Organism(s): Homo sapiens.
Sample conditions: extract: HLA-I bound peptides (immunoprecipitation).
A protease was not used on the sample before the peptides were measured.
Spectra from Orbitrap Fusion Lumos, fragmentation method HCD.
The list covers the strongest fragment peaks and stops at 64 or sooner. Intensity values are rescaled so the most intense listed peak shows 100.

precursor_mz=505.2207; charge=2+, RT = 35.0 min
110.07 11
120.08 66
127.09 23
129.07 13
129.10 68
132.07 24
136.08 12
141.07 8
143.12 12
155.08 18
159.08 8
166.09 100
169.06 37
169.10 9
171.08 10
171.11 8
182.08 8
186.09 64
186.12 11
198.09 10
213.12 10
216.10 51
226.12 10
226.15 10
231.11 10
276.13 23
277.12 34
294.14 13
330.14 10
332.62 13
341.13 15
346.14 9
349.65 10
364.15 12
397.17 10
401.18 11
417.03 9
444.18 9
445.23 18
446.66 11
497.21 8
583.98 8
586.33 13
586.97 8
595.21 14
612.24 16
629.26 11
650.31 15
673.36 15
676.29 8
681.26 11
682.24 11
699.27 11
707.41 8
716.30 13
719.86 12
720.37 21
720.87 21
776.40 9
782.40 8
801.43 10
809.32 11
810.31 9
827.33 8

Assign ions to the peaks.
immonium F (120.08), y1+ (166.09), b2-NH3+ (169.06), b2+ (186.09), y2-H2O+ (276.13), y2-NH3+ (277.12), y2+ (294.14), internal NTN (330.14), y3-NH3+ (364.15), b4+ (401.18), internal NTNN (444.18), b5-H2O+ (497.21), b6-NH3+ (612.24), b6+ (629.26), b7-NH3+ (699.27), b7+ (716.30), b8-NH3+ (827.33)

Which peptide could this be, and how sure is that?
GQNTNNSQF
Assignment confidence: high

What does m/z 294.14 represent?
mz=294.14; ion=y2+; description=the last 2 residues (QF), charge 1+

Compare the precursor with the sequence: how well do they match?
Compared with the calculated m/z (505.2203), the error amounts to +0.8 ppm.

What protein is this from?
E3 SUMO-protein ligase RanBP2 (RANBP2, P49792), residues 3164 to 3172.

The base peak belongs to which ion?
mz=166.09; ion=y1+; description=the last residue (F), charge 1+